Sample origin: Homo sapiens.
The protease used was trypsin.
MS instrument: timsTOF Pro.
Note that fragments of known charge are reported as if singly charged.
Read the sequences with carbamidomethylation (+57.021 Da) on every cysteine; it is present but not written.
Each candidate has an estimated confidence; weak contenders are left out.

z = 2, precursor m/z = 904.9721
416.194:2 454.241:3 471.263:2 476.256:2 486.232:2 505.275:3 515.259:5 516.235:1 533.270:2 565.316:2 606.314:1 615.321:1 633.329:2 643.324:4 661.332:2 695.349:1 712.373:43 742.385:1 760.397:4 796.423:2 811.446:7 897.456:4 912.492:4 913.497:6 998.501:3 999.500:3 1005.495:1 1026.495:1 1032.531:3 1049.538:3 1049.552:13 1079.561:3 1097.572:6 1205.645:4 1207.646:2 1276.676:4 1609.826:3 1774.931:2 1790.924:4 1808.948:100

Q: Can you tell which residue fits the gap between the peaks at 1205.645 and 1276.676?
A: Gap: 71.031 | Match: alanine (A) | Residue mass: 71.037

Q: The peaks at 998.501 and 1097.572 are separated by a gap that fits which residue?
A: The step is 99.071; valine (V) has residue mass 99.068 and matches it.

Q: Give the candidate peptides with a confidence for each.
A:
  AQFSVAGVHTVPGSPQAR, probability 99%

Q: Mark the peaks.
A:
416.194	b4-H2O
454.241	y4-NH3
471.263	y4
505.275	a5
515.259	b5-H2O
516.235	b5-NH3
533.270	b5
615.321	y6
643.324	b7-H2O
661.332	b7
695.349	y7-NH3
712.373	y7
742.385	b8-H2O
760.397	b8
796.423	y16-H2O++
811.446	y8
897.456	b9
912.492	y9
998.501	b10
999.500	b10 13C
1032.531	y10-NH3
1049.552	y10
1079.561	b11-H2O
1097.572	b11
1205.645	y12
1276.676	y13
1609.826	y16
1808.948	p

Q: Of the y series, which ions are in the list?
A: y4, y6, y7, y8, y9, y10, y12, y13 and y16.

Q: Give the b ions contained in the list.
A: b5, b7, b8, b9, b10 and b11.